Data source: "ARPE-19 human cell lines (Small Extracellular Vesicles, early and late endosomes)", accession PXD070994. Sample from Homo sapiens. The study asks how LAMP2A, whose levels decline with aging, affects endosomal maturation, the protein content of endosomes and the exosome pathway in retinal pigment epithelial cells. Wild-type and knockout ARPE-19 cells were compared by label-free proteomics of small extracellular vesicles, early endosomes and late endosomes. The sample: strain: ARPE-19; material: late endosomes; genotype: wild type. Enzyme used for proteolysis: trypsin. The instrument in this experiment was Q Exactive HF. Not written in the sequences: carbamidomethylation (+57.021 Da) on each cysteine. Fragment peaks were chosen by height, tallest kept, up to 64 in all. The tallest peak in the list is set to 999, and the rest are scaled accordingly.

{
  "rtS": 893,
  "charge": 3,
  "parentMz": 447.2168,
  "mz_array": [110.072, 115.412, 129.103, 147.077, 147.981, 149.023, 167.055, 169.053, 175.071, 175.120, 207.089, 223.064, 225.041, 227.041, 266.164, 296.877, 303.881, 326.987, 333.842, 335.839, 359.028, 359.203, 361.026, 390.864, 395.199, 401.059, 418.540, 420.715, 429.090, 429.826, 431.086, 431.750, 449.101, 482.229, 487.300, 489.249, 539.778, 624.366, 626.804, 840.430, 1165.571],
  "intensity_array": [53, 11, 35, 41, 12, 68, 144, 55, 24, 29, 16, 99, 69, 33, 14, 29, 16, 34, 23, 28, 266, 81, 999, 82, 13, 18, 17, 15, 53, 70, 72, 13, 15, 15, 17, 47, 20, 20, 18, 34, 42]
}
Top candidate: SSSTHSEHKPSR - almost certain
Share of listed intensity explained: 16%
Cleavages seen: 9 of 11
From protein: Guanine nucleotide exchange factor subunit RIC1 (RIC1, Q4ADV7)
Observed mass: 1338.629 Da
Residues the ladder does not order: S6-E7, P10-S11
Peaks accounted for:
110.072 → H immonium
147.077 → a2
175.071 → b2
175.120 → y1
359.203 → y3
420.715 → y7++
487.300 → y4
489.249 → y8++
539.778 → y9++
624.366 → y5
626.804 → y11++
840.430 → y7
1165.571 → y10